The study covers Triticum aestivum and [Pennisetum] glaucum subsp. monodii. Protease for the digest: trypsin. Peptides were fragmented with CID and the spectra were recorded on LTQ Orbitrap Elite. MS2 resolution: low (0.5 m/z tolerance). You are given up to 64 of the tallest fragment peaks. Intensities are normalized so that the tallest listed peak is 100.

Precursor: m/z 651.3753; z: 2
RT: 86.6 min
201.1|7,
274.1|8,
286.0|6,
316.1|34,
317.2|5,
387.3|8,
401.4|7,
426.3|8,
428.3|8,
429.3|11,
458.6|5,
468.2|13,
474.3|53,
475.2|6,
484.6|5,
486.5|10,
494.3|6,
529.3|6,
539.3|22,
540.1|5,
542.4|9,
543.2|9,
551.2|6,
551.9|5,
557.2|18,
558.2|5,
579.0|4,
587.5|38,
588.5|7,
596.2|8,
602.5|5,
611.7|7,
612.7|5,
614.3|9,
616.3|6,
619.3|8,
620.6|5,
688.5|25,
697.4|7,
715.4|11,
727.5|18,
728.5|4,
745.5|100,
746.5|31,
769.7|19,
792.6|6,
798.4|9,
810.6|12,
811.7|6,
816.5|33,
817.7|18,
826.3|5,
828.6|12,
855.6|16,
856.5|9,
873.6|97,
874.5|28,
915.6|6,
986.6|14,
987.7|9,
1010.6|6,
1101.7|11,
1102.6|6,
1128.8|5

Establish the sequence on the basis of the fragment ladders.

The precursor m/z of 651.3753 at charge 2+ translates to a neutral mass of 1300.736 Da.

y series from the C-terminal end, starting value H2O + H+ (19.018):
y2 274.1: +255.1 = tentatively R + V, order unknown
y3 387.3: +113.2 = L/I
y4 474.3: +87.0 = S
y5 587.5: +113.2 = L/I
y6 688.5: +101.0 = T
y7 745.5: +57.0 = G
y8 816.5: +71.0 = A
y9 873.6: +57.1 = G
y10 986.6: +113.0 = L/I
y11 1101.7: +115.1 = D
Remainder from the last y ion to MH+: 200.0 = tentatively A + E, or C + P, or L/I + S, or T + V, order unknown

Reading the b ions from the N-terminus, with a proton (1.007) as the start:
b2 201.1: +200.1 = tentatively A + E, or C + P, or L/I + S, or T + V, order unknown
b3 316.1: +115.0 = D
b4 429.3: +113.2 = L/I
b5 486.5: +57.2 = G
b6 557.2: +70.7 = A
b7 614.3: +57.1 = G
b8 715.4: +101.1 = T
b9 828.6: +113.2 = L/I
b10 915.6: +87.0 = S
Delta mass, final b ion to full peptide (MH+ minus water): 368.1 = a gap that this step does not resolve

These singly charged ions give only part of the sequence: (200.1 Da)DLGAGTLSL(255.1 Da). L stands for leucine or isoleucine, which have the same mass.

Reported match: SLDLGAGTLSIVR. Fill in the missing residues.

SL weighs 200.116, for the gap of 200.1.
VR weighs 255.170, for the gap of 255.1.
Calculated mass 1300.735 Da; observed 1300.736 Da.

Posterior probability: 99%
Peak labels: 201.1 (b(2)) | 274.1 (y(2)) | 316.1 (b(3)) | 387.3 (y(3)) | 401.4 (a(4)) | 428.3 (y(9)-H2O^2) | 429.3 (b(4)) | 468.2 (b(5)-H2O) | 474.3 (y(4)) | 475.2 (y(4)+i) | 486.5 (b(5)) | 529.3 (a(6)) | 539.3 (b(6)-H2O) | 540.1 (b(6)-H2O+i) | 542.4 (y(11)-H2O^2) | 557.2 (b(6)) | 558.2 (b(6)+i) | 587.5 (y(5)) | 588.5 (y(5)+i) | 614.3 (b(7)) | 688.5 (y(6)) | 697.4 (b(8)-H2O) | 715.4 (b(8)) | 727.5 (y(7)-H2O) | 745.5 (y(7)) | 746.5 (y(7)+i) | 798.4 (y(8)-H2O) | 816.5 (y(8)) | 828.6 (b(9)) | 855.6 (y(9)-H2O) | 856.5 (y(9)-H2O+i) | 873.6 (y(9)) | 874.5 (y(9)+i) | 915.6 (b(10)) | 986.6 (y(10)) | 987.7 (y(10)+i) | 1010.6 (b(11)-H2O) | 1101.7 (y(11)) | 1102.6 (y(11)+i)